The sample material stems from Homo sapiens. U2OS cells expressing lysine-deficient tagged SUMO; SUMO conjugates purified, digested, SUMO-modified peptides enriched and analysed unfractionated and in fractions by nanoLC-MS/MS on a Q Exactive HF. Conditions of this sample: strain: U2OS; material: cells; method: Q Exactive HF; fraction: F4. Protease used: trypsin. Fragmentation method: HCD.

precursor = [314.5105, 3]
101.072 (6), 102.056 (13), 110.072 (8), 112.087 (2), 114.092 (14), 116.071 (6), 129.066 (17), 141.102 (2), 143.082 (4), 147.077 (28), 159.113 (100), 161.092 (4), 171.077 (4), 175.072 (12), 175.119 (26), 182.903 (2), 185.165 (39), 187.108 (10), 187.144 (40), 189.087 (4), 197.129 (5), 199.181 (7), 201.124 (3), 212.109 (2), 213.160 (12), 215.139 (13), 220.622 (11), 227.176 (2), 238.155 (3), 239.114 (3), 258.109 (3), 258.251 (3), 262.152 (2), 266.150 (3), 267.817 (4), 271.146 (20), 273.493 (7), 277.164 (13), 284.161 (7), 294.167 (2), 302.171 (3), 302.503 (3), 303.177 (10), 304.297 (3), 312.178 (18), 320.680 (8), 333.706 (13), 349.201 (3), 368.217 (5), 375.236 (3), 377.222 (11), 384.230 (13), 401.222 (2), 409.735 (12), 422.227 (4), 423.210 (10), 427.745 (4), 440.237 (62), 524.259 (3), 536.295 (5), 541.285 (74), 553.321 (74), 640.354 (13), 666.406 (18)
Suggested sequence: SSTLIQHR
Assignment confidence: 0.90
Alternatives: none close
Matched intensity: 41%
Cleavages seen: 7 of 7
Residues the ladder does not order: none
Ion assignments: 175.119 [y1], 312.178 [y2], 440.237 [y3], 220.622 [y3(2+)], 553.321 [y4], 277.164 [y4(2+)], 666.406 [y5], 333.706 [y5(2+)], 384.230 [y6(2+)], 427.745 [y7(2+)], 175.072 [b2], 294.167 [y2-H2O], 422.227 [y3-H2O], 423.210 [y3-NH3], 212.109 [y3-NH3(2+)], 536.295 [y4-NH3], 258.109 [b3-H2O], 147.077 [a2], 284.161 [internal STL-H2O], 302.171 [internal STL], 101.072 [Q immonium], 110.072 [H immonium], 112.087 [R-NH3 immonium]